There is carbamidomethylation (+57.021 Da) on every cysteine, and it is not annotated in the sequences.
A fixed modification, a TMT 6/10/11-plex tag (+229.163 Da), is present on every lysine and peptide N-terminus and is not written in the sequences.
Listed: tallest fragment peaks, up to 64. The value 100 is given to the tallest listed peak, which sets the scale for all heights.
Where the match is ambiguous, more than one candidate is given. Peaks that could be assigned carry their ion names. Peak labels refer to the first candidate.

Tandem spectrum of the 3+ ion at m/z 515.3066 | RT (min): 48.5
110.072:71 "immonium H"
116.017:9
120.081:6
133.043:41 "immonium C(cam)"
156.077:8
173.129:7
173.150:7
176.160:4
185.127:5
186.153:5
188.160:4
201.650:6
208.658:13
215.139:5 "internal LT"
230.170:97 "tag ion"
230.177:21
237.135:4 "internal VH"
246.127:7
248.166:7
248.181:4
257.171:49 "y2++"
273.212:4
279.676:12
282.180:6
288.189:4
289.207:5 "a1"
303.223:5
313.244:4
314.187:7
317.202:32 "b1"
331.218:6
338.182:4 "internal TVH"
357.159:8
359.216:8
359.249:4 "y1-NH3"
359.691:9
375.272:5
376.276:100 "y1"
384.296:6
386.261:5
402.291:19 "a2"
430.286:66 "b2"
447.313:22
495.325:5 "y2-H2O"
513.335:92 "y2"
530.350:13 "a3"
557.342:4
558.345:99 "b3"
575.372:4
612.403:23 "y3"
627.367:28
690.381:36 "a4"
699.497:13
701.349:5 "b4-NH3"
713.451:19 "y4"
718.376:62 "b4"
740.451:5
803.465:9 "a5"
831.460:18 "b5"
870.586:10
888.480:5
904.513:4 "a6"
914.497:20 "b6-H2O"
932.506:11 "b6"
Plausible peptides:
- SIQCLTVHK [0.99]
Mass error: +1.4 ppm; Cleavages seen: 8 of 8; From protein: WD repeat-containing protein 1 (WDR1, O75083); Position in protein: 322-330; Organism: Homo sapiens

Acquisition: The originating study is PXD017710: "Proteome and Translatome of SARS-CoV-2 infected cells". The biological source of the sample is Homo sapiens. Recorded for this sample: run type: fraction series; material: cells; fraction: 7. The proteins were cleaved with trypsin. Fragmentation by HCD; spectra measured on Q Exactive HF.